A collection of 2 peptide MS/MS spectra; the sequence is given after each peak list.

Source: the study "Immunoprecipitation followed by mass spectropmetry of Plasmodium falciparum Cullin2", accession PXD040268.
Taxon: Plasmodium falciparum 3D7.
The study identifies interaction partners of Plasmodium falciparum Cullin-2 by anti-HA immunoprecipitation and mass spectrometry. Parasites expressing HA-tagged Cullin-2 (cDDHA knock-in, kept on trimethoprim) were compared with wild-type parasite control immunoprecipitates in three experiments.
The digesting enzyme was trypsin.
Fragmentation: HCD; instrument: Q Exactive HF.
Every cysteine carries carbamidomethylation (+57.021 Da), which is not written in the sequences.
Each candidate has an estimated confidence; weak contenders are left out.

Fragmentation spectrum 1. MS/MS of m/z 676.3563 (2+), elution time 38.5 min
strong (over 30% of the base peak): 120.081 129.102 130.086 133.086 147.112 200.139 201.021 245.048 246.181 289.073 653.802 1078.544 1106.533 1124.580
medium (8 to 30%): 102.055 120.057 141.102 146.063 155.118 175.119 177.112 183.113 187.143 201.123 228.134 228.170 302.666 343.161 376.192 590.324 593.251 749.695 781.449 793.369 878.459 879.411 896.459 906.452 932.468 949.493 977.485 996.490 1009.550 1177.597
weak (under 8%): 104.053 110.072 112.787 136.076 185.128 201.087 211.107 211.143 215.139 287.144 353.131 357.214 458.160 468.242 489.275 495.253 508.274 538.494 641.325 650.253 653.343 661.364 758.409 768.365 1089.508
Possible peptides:
1. NLDLDSIIAEVK with a sodium ion in place of a proton (+21.982 Da); the site is not settled 90%
Identified fragments: 147.112 is y1 | 246.181 is y2 | 1009.550 is y9 | 1124.580 is y10 | 228.134 is b2 | 343.161 is b3 | 593.251 is b5 | 793.369 is b7 | 906.452 is b8 | 977.485 is b9 | 1106.533 is b10 | 129.102 is y1-18 | 130.086 is y1-17 | 228.170 is y2-18 | 357.214 is y3-18 | 878.459 is y8-18 | 211.107 is b2-17 | 1089.508 is b10-17 | 200.139 is a2 | 949.493 is a9 | 1078.544 is a10 | 183.113 is internal SI-18 | 185.128 is internal IA | 201.087 is internal AE | 201.123 is internal SI | 102.055 is immonium E

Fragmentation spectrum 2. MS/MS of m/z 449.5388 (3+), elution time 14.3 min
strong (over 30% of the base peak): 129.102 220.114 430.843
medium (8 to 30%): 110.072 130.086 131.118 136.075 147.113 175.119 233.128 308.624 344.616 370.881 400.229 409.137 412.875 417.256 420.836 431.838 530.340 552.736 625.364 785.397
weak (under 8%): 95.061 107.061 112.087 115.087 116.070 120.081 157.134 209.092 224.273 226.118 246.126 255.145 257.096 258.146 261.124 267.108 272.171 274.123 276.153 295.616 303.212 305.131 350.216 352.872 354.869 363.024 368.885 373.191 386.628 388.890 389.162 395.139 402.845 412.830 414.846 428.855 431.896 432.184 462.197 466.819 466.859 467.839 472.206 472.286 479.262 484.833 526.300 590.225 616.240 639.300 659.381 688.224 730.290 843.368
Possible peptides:
1. NKYEDEINKR and a calcium ion in place of two protons (+37.947 Da), position not fixed by the fragments 90%
Identified fragments: 175.119 is y1 | 303.212 is y2 | 417.256 is y3 | 530.340 is y4 | 659.381 is y5 | 552.736 is y8^2+ | 688.224 is b5 | 344.616 is b5^2+ | 409.137 is b6^2+ | 400.229 is y3-17 | 462.197 is y7-18^2+ | 226.118 is b2-17 | 112.087 is immonium R-17 | 136.075 is immonium Y